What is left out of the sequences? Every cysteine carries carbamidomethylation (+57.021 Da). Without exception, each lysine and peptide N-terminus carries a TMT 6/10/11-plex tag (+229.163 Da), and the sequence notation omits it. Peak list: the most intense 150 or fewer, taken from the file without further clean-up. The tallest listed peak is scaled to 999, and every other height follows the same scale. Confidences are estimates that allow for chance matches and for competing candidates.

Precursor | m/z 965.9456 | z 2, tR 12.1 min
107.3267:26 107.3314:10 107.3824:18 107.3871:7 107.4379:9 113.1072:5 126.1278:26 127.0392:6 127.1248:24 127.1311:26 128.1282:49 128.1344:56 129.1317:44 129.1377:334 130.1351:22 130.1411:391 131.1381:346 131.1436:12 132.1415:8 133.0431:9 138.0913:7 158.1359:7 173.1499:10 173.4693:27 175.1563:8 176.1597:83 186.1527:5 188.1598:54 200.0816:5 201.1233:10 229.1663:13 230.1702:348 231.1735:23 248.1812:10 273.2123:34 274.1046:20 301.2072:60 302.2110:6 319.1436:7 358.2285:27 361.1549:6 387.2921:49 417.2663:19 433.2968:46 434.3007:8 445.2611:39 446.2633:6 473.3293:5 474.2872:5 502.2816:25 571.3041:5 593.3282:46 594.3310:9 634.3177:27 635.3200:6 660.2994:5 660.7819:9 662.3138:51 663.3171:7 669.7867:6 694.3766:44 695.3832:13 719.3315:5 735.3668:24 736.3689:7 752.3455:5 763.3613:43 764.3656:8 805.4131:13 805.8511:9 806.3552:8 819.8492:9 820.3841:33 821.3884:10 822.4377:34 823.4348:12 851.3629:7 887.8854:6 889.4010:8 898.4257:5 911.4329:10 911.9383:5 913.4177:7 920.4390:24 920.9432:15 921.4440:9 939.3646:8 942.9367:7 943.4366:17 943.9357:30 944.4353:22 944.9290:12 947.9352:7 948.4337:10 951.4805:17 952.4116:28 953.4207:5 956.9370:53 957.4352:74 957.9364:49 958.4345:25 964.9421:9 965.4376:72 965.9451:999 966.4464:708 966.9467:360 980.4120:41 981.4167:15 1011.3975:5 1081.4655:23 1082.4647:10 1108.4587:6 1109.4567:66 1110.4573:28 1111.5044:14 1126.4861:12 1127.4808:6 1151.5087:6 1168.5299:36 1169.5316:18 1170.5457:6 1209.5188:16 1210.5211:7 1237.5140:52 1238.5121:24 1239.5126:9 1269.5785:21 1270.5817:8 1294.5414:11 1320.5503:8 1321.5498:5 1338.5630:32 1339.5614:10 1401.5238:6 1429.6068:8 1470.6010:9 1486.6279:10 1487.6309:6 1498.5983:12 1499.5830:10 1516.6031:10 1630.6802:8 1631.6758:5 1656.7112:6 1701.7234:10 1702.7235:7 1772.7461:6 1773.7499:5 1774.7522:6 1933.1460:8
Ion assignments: -
Ranked matches: not identified
Neutral mass: 1929.877 Da

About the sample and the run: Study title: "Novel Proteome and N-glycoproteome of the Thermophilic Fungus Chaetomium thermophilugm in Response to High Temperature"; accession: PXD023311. The sample derives from Thermochaetoides thermophila. Sample details: strain: CGMCC 3.17990; material: mycelium; medium: CCM medium; time: 3 days growth; temperature: 30, 50 and 55 °C mixed in one TMT set; fraction: 4. The proteins had been digested by trypsin. Note that the data were acquired on Q Exactive Plus with HCD fragmentation.